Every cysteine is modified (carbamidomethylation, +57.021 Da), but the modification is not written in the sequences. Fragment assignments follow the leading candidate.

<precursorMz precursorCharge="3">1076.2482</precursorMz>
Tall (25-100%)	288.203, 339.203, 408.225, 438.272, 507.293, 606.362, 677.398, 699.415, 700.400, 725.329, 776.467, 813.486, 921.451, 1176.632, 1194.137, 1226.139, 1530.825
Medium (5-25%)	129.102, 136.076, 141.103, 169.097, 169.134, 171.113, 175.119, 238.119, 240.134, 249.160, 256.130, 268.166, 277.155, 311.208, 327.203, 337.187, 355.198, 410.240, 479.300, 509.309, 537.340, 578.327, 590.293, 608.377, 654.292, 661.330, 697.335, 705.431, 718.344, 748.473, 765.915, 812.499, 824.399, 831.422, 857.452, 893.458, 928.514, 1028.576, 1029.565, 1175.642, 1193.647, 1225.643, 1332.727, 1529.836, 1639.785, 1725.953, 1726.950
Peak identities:
internal-AP-28 141.103
internal-AP 169.097
b2 171.113
y1 175.119
internal-PTG-18 238.119
internal-APA 240.134
internal-PTG 256.130
b3 268.166
y2 288.203
a4 311.208
internal-APAP 337.187
b4 339.203
internal-VPTG 355.198
internal-PAPAA 408.225
internal-PAAVV 438.272
a6 479.300
b6 507.293
b7 578.327
b8 677.398
y6 700.400
a9 748.473
y14^2 765.915
b9 776.467
y7 813.486
y8 928.514
y9 1029.565
y10 1176.632
y24-64^2 1194.137
y24^2 1226.139
y12 1332.727
y14 1530.825
y16 1726.950
Peptide call: VAPAPAAVVPPTGPGM[Oxidation]APVPTGVFTDIPISN[Deamidated]IR, moderate, 70% or VAPAPAAVVPPTGP[Oxidation]GMAPVPTGVFTDIPISN[Deamidated]IR, very low, 20%
Neutral mass: 3225.723 Da

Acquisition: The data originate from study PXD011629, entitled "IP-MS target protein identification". Monoclonal antibodies were used to immunoprecipitate their target proteins from cell culture extracts, maize or zebrafish tissue lysates. The specific bands, identified by comparison with a negative antibody control on SDS-PAGE and Western blot, were excised and analysed by LC-MS/MS to identify the antigen. Experimental condition: material: SDS-PAGE gel band of immunoprecipitate; treatment: immunoprecipitation with monoclonal antibody; extract: antibody pull-down, in-gel digest. The proteins were cleaved with trypsin. Fragmented using HCD.